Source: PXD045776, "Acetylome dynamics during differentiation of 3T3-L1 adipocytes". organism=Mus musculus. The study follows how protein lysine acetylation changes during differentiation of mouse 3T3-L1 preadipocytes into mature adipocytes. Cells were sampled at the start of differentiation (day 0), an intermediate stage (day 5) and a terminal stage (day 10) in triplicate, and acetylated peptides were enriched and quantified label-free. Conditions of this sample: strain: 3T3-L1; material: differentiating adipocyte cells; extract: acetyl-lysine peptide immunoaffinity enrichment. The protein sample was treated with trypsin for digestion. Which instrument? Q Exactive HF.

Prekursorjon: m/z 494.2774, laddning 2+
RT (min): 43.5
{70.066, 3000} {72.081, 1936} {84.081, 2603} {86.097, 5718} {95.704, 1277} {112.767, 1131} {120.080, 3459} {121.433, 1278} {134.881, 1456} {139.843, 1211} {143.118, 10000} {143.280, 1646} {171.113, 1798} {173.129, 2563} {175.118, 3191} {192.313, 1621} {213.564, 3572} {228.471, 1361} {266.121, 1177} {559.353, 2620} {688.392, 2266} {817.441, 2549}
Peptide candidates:
* GIEESLK(prop)R (85%)
Modified residues: propionylation on K7; Monoisotopic mass: 986.5397 Da; Explained intensity: 49%; Bond coverage: 4 of 7; From protein: Hydroxyacyl-coenzyme A dehydrogenase, mitochondrial (Hadh, Q61425); Taxon: Mus musculus; Observed mass: 986.540 Da
Peak identities:
- imm. L/I, 86.097
- a2, 143.118
- b2, 171.113
- y1, 175.118
- y4, 559.353
- y5, 688.392
- y6, 817.441